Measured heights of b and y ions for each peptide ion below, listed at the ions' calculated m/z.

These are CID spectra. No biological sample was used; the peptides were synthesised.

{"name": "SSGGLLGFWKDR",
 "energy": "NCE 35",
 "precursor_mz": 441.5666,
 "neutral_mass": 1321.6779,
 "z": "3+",
 "msms": {"175.071": [7, "b2"], "175.119": [7, "y1"], "209.624": [1, "y3^2"], "232.093": [1, "b3"], "289.114": [1, "b4"], "290.146": [1, "y2"], "302.664": [1, "y4^2"], "376.198": [1, "y5^2"], "402.198": [1, "b5"], "404.709": [3, "y6^2"], "461.251": [7, "y7^2"], "515.282": [1, "b6"], "517.793": [2, "y8^2"], "546.303": [7, "y9^2"], "572.304": [1, "b7"], "574.790": [100, "b11^2"], "574.814": [100, "y10^2"], "604.320": [1, "y4"], "618.330": [8, "y11^2"], "808.410": [1, "y6"], "921.494": [1, "y7"]}}

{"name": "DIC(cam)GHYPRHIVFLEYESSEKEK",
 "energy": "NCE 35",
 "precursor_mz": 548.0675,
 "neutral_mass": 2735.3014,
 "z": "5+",
 "msms": {"178.436": [1, "y4^3"], "207.447": [1, "y5^3"], "229.118": [4, "b2"], "236.457": [1, "y6^3"], "267.150": [1, "y4^2"], "276.155": [1, "y2"], "279.471": [1, "y7^3"], "292.118": [1, "b5^2"], "310.666": [1, "y5^2"], "354.182": [8, "y6^2"], "373.650": [1, "b6^2"], "379.507": [1, "b9^3"], "389.149": [1, "b3"], "404.250": [2, "y3"], "414.535": [3, "y10^3"], "417.201": [3, "b10^3"], "418.703": [2, "y7^2"], "422.176": [1, "b7^2"], "446.170": [1, "b4"], "463.558": [8, "y11^3"], "496.580": [2, "y12^3"], "499.247": [10, "b12^3"], "533.293": [10, "y4"], "534.275": [5, "y13^3"], "564.756": [23, "y9^2"], "568.756": [18, "b9^2"], "583.229": [2, "b5"], "620.325": [7, "y5"], "621.298": [24, "y10^2"], "625.298": [30, "b10^2"], "631.995": [3, "y15^3"], "634.310": [9, "b15^3"], "664.346": [8, "y16^3"], "674.833": [43, "b11^2"], "677.324": [9, "b16^3"], "694.833": [100, "y11^2"], "707.357": [12, "y6"], "718.700": [3, "y17^3"], "735.346": [1, "b18^3"], "744.367": [5, "y12^2"], "746.293": [1, "b6"], "748.367": [26, "b12^2"], "764.387": [2, "y18^3"], "778.360": [1, "b19^3"], "783.394": [1, "y19^3"], "804.909": [5, "b13^2"], "836.400": [3, "y7"], "836.737": [3, "y20^3"], "843.345": [1, "b7"], "864.073": [1, "b21^3"], "869.430": [12, "b14^2"], "869.438": [12, "y14^2"], "874.432": [1, "y21^3"], "947.489": [1, "y15^2"], "950.962": [2, "b15^2"], "999.447": [2, "b8"], "999.463": [2, "y8"], "1015.483": [1, "b16^2"], "1058.999": [1, "b17^2"], "1077.547": [1, "y17^2"], "1102.515": [1, "b18^2"], "1128.505": [1, "y9"], "1136.505": [1, "b9"], "1174.587": [1, "y19^2"], "1241.590": [1, "y10"], "1249.589": [1, "b10"], "1348.658": [1, "b11"]}}

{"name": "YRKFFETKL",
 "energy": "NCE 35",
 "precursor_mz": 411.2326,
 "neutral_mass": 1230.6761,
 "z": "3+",
 "msms": {"132.102": [12, "y1"], "181.126": [1, "y3^2"], "224.637": [2, "b3^2"], "245.647": [1, "y4^2"], "260.197": [4, "y2"], "298.171": [37, "b4^2"], "319.181": [10, "y5^2"], "320.172": [8, "b2"], "361.245": [23, "y3"], "371.705": [14, "b5^2"], "392.716": [8, "y6^2"], "436.227": [11, "b6^2"], "448.267": [29, "b3"], "456.763": [2, "y7^2"], "486.751": [24, "b7^2"], "490.287": [22, "y4"], "534.814": [2, "y8^2"], "550.798": [100, "b8^2"], "595.335": [10, "b4"], "637.356": [17, "y5"], "742.404": [4, "b5"], "784.424": [1, "y6"], "871.446": [17, "b6"], "912.519": [1, "y7"], "972.494": [7, "b7"]}}

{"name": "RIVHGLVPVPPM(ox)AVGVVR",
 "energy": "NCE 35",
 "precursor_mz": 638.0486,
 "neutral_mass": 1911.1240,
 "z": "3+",
 "msms": {"185.134": [2, "b3^2"], "187.132": [1, "y3^2"], "253.664": [1, "b4^2"], "265.176": [1, "y5^2"], "270.192": [1, "b2"], "274.187": [1, "y2"], "282.174": [3, "b5^2"], "338.716": [9, "b6^2"], "369.261": [3, "b3"], "373.256": [1, "y3"], "374.213": [6, "y7^2"], "388.250": [20, "b7^2"], "422.739": [1, "y8^2"], "430.277": [3, "y4"], "436.777": [8, "b8^2"], "471.266": [100, "y9^2"], "486.311": [37, "b9^2"], "506.320": [3, "b4"], "520.800": [2, "y10^2"], "529.346": [2, "y5"], "534.837": [6, "b10^2"], "563.341": [14, "b5"], "569.326": [39, "y11^2"], "583.364": [5, "b11^2"], "600.383": [4, "y6"], "618.860": [14, "y12^2"], "675.402": [2, "y13^2"], "676.425": [7, "b6"], "692.400": [1, "b13^2"], "703.913": [17, "y14^2"], "741.934": [4, "b14^2"], "747.418": [3, "y7"], "770.445": [2, "b15^2"], "772.443": [3, "y15^2"], "775.494": [36, "b7"], "844.471": [6, "y8"], "869.513": [2, "b17^2"], "872.547": [1, "b8"], "878.519": [2, "y17^2"], "941.524": [21, "y9"], "971.615": [30, "b9"], "1040.592": [2, "y10"], "1068.668": [1, "b10"], "1137.645": [9, "y11"], "1236.713": [1, "y12"], "1312.756": [1, "b12"], "1349.797": [1, "y13"]}}

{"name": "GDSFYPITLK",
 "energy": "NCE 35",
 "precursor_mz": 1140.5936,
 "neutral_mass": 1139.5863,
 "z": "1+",
 "msms": {"361.245": [9, "y3"], "407.156": [5, "b4"], "474.329": [2, "y4"], "570.219": [6, "b5"], "571.381": [100, "y5"], "667.272": [1, "b6"], "734.445": [17, "y6"], "780.356": [6, "b7"], "881.404": [15, "b8"], "881.513": [15, "y7"], "968.545": [92, "y8"], "994.488": [9, "b9"], "1083.572": [1, "y9"]}}